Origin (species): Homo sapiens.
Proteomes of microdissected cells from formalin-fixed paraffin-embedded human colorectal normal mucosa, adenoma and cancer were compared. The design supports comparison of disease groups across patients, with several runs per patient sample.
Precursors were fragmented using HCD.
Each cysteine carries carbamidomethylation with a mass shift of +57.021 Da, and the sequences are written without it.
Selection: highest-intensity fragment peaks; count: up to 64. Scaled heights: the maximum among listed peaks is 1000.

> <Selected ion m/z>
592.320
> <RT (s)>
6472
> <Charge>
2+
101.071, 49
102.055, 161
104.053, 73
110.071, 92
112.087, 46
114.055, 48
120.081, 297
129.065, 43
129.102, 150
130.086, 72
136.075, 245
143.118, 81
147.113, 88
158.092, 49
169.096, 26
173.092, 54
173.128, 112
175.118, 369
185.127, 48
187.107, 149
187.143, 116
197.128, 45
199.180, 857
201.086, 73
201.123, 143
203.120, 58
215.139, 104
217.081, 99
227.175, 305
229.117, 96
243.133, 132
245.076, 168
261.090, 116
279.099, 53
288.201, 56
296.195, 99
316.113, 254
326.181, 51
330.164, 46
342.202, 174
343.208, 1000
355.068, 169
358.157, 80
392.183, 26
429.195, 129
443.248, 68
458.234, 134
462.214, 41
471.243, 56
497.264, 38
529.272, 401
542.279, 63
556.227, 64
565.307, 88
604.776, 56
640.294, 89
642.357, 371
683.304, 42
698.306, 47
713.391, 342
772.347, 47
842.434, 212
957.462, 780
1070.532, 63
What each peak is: 102.055 imm E, 112.087 imm R-17, 158.092 y1-17, 169.096 PA internal, 173.092 EA-28 internal, 175.118 y1, 185.127 AL internal, 199.180 a2, 201.086 EA internal, 201.123 LD-28 internal, 217.081 DE-28 internal, 227.175 b2, 229.117 LD internal, 245.076 DE internal, 316.113 DEA internal, 326.181 y3-17, 342.202 b3, 343.208 y3, 358.157 LDE internal, 429.195 LDEA internal, 443.248 a4, 458.234 y4, 471.243 b4, 529.272 y5, 542.279 b5, 642.357 y6, 713.391 y7, 842.434 y8, 957.462 y9
Sequence: LLDEALADPAR
Conf.: 0.99
Could also be: -
Modifications: none
Share of listed intensity explained: 68%
Bond coverage: 8 of 10
Protein match: Xaa-Pro dipeptidase (PEPD, P12955)
Protein positions: 421-431
Organism: Homo sapiens
Precursor neutral mass: 1182.625 Da
Order taken from the database: P9-A10